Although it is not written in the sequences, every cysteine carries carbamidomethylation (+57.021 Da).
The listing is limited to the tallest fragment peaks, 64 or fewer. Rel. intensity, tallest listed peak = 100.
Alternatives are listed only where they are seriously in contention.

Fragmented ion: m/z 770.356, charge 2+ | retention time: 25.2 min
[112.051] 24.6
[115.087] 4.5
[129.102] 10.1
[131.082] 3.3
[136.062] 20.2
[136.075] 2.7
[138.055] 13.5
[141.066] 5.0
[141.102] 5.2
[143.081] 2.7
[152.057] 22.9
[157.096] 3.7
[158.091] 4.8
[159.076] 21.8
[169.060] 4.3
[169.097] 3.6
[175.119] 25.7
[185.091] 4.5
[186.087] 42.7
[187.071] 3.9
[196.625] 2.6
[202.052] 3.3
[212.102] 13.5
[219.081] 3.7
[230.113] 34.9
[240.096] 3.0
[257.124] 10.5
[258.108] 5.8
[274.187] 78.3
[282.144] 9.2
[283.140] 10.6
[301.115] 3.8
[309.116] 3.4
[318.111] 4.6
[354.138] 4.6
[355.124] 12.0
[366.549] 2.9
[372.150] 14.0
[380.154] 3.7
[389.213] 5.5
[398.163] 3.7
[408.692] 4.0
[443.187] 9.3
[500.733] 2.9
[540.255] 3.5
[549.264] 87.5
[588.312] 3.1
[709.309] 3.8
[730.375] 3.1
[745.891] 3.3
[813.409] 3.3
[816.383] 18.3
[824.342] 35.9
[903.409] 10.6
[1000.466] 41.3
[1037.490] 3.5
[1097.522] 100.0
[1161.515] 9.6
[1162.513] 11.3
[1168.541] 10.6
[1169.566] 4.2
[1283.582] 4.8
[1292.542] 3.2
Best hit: ANADAPPSPNTDDVR, probability 99%
Modified residues: none
Molecular formula: C62H98N20O26
Monoisotopic mass: 1538.6961 Da
Cleavages seen: 10 of 14
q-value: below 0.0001
Source protein: Uncharacterized protein (PANT1444_LOCUS18013, A0A7S0HYB6)
Peak assignments: 141.102 (int AP-28); 157.096 (int PS-28); 158.091 (a2); 159.076 (int AD-28); 169.060 (b2-17); 169.097 (int AP); 175.119 (y1); 185.091 (int PS); 186.087 (b2); 187.071 (int AD); 212.102 (int PN); 240.096 (b3-17); 257.124 (b3); 258.108 (int ADA); 274.187 (y2); 282.144 (int PPS); 301.115 (int NAD); 354.138 (b4-18); 355.124 (b4-17); 372.150 (b4); 389.213 (y3); 408.692 (y7^2+); 443.187 (b5); 500.733 (y9^2+); 540.255 (y10-18^2+); 549.264 (y10^2+); 816.383 (y7); 903.409 (y8); 1000.466 (y9); 1097.522 (y10); 1283.582 (y12)

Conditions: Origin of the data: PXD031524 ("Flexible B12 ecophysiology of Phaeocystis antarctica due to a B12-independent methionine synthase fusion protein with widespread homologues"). Organism: Phaeocystis antarctica. The proteins underwent trypsin digestion. Acquisition instrument: Q Exactive.